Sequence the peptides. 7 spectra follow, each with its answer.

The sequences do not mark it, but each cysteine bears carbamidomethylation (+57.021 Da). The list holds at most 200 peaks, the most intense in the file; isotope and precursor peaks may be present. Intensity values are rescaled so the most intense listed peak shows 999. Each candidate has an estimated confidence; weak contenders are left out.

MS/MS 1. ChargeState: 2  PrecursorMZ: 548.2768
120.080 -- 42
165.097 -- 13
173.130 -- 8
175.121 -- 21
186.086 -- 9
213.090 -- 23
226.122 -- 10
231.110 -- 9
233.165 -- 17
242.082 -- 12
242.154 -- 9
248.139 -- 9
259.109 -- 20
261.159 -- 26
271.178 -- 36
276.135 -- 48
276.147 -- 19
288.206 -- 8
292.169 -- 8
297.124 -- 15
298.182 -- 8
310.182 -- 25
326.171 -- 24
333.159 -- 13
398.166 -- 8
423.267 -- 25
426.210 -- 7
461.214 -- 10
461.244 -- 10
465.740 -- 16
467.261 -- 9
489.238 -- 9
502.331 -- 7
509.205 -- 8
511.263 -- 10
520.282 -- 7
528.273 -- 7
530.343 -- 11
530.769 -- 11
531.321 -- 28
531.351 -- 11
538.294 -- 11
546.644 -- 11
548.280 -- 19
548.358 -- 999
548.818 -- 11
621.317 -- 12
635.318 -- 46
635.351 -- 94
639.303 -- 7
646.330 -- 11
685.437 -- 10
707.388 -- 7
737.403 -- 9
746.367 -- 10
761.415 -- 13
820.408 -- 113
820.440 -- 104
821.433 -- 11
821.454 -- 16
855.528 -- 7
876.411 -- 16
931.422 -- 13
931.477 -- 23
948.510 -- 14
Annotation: 120.08 = imm. F; 248.14 = a2; 259.11 = b2-17; 276.14 = b2; 292.17 = y2-18; 310.18 = y2; 333.16 = b3; 423.27 = y3; 461.21 = b4; 465.74 = y8-18^2; 489.24 = internal PDIY; 520.28 = y4-18; 538.29 = y4; 548.28 = precursor^2; 635.35 = y5; 746.37 = y6-17; 820.41 = y7; 931.42 = b8-18; 931.48 = y8-17
Top hit: FQGQPDIYK
Certainty: very high
Chemical formula: C51H74N12O15 | Calculated monoisotopic mass: 1094.5397 Da | Protein: Paired amphipathic helix protein Sin3a (SIN3A, Q96ST3) | Neutral mass: 1094.539 Da

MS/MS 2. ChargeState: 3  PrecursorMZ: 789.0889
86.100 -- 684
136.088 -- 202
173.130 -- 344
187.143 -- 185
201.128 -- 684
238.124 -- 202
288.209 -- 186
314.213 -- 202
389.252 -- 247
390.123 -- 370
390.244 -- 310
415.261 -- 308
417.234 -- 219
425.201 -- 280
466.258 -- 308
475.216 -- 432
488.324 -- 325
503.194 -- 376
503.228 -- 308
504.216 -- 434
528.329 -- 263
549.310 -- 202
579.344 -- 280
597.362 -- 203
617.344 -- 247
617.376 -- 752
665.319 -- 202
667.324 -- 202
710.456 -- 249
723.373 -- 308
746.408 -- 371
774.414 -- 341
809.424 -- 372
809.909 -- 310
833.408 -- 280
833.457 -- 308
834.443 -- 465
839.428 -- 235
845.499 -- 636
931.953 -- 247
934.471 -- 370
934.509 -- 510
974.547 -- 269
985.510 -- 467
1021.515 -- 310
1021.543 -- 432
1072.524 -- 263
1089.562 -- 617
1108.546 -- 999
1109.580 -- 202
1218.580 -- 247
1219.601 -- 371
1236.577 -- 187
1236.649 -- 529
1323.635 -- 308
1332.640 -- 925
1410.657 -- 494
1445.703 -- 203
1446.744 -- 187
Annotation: 173.13 = a2; 314.21 = b3; 415.26 = b4; 488.32 = y4; 597.36 = b6-18; 710.46 = b7-18; 746.41 = y6; 934.47 = y8; 1021.52 = y9; 1108.55 = y10; 1218.58 = y11-18; 1219.60 = y11-17; 1323.64 = y12; 1410.66 = y13
Top hit: SILTSLLLNSSQSSTSEETVLR
Certainty: high
Chemical formula: C99H173N27O39 | Calculated monoisotopic mass: 2364.2384 Da | Protein: Transcription intermediary factor 1-alpha (TRIM24, O15164) | Neutral mass: 2364.245 Da

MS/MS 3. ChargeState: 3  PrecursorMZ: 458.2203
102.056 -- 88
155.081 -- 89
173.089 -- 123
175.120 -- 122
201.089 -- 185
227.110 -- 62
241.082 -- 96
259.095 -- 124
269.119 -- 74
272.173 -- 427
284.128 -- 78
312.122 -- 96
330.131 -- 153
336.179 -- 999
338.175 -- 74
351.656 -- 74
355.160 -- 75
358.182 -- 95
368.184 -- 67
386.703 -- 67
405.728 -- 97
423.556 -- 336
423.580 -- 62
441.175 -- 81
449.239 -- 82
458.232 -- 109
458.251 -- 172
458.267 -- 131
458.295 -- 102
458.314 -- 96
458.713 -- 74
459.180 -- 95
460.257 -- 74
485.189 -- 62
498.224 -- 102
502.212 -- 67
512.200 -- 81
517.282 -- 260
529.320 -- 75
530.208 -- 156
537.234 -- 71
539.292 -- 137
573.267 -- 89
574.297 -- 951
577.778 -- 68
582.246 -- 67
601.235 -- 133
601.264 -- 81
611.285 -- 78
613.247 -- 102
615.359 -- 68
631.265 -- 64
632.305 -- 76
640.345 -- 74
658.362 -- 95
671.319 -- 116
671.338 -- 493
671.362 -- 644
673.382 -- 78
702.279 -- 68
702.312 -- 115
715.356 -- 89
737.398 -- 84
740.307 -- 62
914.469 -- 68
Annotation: 102.06 = imm. E; 155.08 = internal PG; 173.09 = a2; 175.12 = y1; 201.09 = b2; 241.08 = internal EE-18; 259.10 = internal EE; 312.12 = b3-18; 330.13 = b3; 336.18 = y7^2; 386.70 = y8^2; 460.26 = y4; 512.20 = b5-18; 517.28 = y5; 530.21 = b5; 574.30 = y6; 577.78 = y12-18^2; 601.24 = b6; 671.34 = y7; 914.47 = y10
Top hit: AEEEAATPGGGVER
Certainty: high
Chemical formula: C55H89N17O24 | Calculated monoisotopic mass: 1371.6266 Da | Protein: Sal-like protein 2 (SALL2, Q9Y467) | Neutral mass: 1371.639 Da

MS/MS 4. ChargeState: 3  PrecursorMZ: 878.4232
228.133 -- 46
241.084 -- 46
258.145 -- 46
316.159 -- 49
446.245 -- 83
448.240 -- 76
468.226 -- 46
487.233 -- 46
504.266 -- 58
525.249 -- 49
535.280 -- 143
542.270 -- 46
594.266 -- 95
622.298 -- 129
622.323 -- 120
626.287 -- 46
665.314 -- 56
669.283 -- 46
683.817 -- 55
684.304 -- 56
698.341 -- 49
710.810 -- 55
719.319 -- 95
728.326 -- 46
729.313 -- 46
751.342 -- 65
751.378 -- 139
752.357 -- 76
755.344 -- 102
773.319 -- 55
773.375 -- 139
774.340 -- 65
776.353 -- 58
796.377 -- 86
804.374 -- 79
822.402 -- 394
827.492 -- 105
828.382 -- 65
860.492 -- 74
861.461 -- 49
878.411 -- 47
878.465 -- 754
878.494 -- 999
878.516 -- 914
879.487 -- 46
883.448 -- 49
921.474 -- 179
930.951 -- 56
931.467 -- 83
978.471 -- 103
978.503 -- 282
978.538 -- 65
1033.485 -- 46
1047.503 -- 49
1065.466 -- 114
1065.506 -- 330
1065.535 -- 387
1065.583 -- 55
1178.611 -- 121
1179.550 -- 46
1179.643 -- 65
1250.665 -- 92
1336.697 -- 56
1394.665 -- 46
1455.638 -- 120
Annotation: 258.15 = internal ISG; 535.28 = y5; 622.32 = y6; 684.30 = b14-17^2; 719.32 = b15-18^2; 728.33 = b15^2; 751.38 = y7; 755.34 = b7-18; 776.35 = b16-17^2; 796.38 = y17-18^2; 804.37 = y8-18; 822.40 = y8; 828.38 = b17^2; 921.47 = y9; 930.95 = y20^2; 978.47 = y10; 1047.50 = y11-18; 1065.51 = y11; 1178.61 = y12; 1179.55 = b25^2; 1336.70 = y14; 1455.64 = b15
Top hit: NKADENTPPGSEGSAISGVAESSTATR
Certainty: high
Chemical formula: C105H173N33O46 | Calculated monoisotopic mass: 2632.2212 Da | Protein: Sal-like protein 2 (SALL2, Q9Y467) | Neutral mass: 2632.248 Da

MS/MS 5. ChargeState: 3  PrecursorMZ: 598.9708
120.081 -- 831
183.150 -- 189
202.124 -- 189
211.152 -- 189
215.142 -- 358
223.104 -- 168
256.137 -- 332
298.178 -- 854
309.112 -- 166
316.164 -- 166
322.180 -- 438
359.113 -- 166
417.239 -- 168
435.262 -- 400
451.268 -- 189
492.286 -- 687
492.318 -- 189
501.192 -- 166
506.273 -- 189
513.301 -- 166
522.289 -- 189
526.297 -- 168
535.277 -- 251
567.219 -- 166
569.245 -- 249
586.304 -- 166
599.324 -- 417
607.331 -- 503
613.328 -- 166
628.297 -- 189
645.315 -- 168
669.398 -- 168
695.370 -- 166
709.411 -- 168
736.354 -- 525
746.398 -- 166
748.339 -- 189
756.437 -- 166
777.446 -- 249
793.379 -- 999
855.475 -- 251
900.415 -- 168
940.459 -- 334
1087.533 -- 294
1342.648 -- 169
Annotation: 120.08 = imm. F; 215.14 = a2; 298.18 = internal PLS; 322.18 = b3-18; 435.26 = b4-18; 492.29 = y4; 522.29 = b5-18; 607.33 = y5; 628.30 = y11^2; 736.35 = y6; 793.38 = y7; 855.48 = b8; 940.46 = y8; 1087.53 = y9; 1342.65 = y12
Top hit: ELPLSPAFFGEDGIFR
Certainty: very high
Chemical formula: C85H123N19O24 | Calculated monoisotopic mass: 1793.8988 Da | Protein: Pre-B-cell leukemia transcription factor-interacting protein 1 (PBXIP1, Q96AQ6) | Neutral mass: 1793.891 Da

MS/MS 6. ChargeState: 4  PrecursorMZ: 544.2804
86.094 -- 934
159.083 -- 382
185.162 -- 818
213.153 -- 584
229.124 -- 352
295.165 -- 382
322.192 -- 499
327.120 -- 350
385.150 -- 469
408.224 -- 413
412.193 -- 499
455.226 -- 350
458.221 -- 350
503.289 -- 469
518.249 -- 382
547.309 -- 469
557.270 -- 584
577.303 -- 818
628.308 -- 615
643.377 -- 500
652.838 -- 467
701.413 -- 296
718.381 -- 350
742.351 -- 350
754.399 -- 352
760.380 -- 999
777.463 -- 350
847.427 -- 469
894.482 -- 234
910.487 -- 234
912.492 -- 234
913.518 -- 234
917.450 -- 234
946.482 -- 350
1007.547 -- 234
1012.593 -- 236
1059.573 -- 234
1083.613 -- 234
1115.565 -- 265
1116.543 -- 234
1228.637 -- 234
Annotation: 86.09 = imm. L/I; 557.27 = b5; 628.31 = b6; 847.43 = y9; 946.48 = y10; 1059.57 = y11; 1115.57 = b10; 1228.64 = b11
Top hit: RTSDPALCTLIVSAAADSAVR
Certainty: high
Chemical formula: C90H156N28O32S | Calculated monoisotopic mass: 2173.1161 Da | Protein: Elongator complex protein 2 (ELP2, Q6IA86) | Neutral mass: 2173.092 Da

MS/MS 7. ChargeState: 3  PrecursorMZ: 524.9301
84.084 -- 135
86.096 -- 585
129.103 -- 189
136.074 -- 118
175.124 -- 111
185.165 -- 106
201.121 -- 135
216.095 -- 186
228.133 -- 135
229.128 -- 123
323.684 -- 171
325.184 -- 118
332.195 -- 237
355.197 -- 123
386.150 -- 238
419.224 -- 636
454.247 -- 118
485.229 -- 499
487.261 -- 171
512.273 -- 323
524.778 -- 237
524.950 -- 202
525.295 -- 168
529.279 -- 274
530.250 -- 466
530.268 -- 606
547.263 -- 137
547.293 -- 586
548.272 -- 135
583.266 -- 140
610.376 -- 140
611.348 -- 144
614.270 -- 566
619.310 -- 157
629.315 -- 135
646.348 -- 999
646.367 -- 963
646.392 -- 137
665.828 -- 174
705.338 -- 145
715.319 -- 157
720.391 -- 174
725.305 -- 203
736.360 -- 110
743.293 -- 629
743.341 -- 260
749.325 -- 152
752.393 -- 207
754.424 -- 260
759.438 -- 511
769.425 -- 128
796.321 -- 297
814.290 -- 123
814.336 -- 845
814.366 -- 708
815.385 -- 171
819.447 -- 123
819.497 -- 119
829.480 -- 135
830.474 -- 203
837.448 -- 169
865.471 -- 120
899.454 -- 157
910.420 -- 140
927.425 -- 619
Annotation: 86.10 = imm. L/I; 129.10 = y1-18; 228.13 = internal QV; 323.68 = y6^2; 332.20 = y3; 386.15 = b3; 419.22 = y4; 529.28 = y5-18; 530.25 = y5-17; 547.29 = y5; 614.27 = b5; 629.32 = y6-17; 646.35 = y6; 725.31 = b6-18; 743.29 = b6; 759.44 = y7; 796.32 = b7-18; 814.34 = b7; 830.47 = y8; 927.43 = b8
Top hit: CPQVEEAIVQSGQK
Certainty: very high
Chemical formula: C65H109N19O24S | Calculated monoisotopic mass: 1571.7614 Da | Protein: Guanine nucleotide-binding protein-like 3 (GNL3, Q9BVP2) | Neutral mass: 1571.768 Da

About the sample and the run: The origin of the sample is Homo sapiens. Enzymatic digestion was performed using trypsin. Measurements were performed with TripleTOF 5600 as the instrument.